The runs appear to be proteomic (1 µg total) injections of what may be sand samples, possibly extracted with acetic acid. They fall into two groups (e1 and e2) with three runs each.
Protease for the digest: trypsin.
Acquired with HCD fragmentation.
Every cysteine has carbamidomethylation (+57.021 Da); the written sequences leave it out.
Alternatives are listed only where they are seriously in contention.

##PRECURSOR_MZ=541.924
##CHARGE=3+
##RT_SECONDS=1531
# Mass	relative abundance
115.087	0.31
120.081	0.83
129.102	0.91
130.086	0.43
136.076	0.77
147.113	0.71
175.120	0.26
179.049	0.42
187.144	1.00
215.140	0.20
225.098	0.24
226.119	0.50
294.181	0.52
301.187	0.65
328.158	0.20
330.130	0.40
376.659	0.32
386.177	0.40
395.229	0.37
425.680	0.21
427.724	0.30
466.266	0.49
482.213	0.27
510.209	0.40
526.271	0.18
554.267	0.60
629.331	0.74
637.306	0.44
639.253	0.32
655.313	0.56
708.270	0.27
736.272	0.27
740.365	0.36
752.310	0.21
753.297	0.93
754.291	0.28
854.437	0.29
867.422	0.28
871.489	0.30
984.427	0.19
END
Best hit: QNFHENPQYATFK (99%)
Modifications: none | Chemical formula: C74H102N20O22 | Share of listed intensity explained: 57% | Bonds covered: 6 of 12 | Precursor neutral mass: 1622.750 Da | Residues the ladder does not order: Q1-N6, P7-Q8
Peak labels: 147.11 y(1) +K, 294.18 y(2) +F, 395.23 y(3) +T, 466.27 y(4) +A, 629.33 y(5) +Y, 854.44 y(7) +PQ, 427.72 y(7)^2+, 129.10 y(1)-H2O, 130.09 y(1)-NH3, 740.37 y(6)-NH3, 225.10 b(2)-H2O, 510.21 b(4)-NH3, 639.25 b(5)-NH3, 752.31 b(6)-H2O, 753.30 b(6)-NH3, 376.66 b(6)-H2O^2+, 425.68 b(7)-NH3^2+, 226.12 internal PQ, 120.08 imm. F, 136.08 imm. Y
Probably co-isolated: RGDGPATVDDVLKPGK [z=3] - 301.19 y(3), 386.18 b(4), 554.27 b(6), 655.31 b(7), 871.49 y(8)